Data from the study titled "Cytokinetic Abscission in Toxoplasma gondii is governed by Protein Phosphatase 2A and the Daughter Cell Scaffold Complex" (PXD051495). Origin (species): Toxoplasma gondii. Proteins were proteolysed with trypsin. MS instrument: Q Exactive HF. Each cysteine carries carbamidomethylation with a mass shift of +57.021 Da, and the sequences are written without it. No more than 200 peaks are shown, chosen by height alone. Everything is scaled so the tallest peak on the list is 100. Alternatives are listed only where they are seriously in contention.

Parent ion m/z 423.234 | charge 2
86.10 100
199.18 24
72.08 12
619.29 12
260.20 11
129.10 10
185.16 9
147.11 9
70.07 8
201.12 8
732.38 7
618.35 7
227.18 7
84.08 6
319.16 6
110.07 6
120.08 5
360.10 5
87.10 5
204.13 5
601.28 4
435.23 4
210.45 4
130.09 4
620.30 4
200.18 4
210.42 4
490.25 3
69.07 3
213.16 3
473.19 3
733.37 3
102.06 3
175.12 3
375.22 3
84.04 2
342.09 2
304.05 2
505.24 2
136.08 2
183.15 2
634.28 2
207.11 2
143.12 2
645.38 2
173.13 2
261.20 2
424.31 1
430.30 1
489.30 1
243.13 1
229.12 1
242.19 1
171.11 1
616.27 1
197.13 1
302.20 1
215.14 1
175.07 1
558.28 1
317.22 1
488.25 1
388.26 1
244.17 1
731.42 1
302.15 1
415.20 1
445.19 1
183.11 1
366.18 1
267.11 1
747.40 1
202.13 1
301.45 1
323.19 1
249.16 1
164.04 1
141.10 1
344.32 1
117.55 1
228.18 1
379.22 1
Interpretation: ILEDDLK - 90%; LIEDDLK - 5%
Monoisotopic mass: 844.4542 Da
Precursor neutral mass: 844.453 Da
Residues the ladder does not order: none
Annotated peaks for the leading candidate: 86.10 is immonium L/I, 199.18 is a2, 619.29 is y5, 260.20 is y2, 129.10 is y1-H2O, 147.11 is y1, 201.12 is int DL-CO, 732.38 is y6, 227.18 is b2, 84.08 is immonium K-NH3, 360.10 is int EDD, 87.10 is immonium L/I M+1, 601.28 is y5-H2O, 130.09 is y1-NH3, 620.30 is y5 M+1, 200.18 is a2 M+1, 490.25 is y4, 473.19 is int LEDD, 102.06 is immonium E, 375.22 is y3, 84.04 is immonium E-H2O, 342.09 is int EDD-H2O, 261.20 is y2 M+1, 243.13 is int LE, 229.12 is int DL, 242.19 is y2-H2O, 215.14 is int LE-CO, 202.13 is int DL-CO M+1, 228.18 is b2 M+1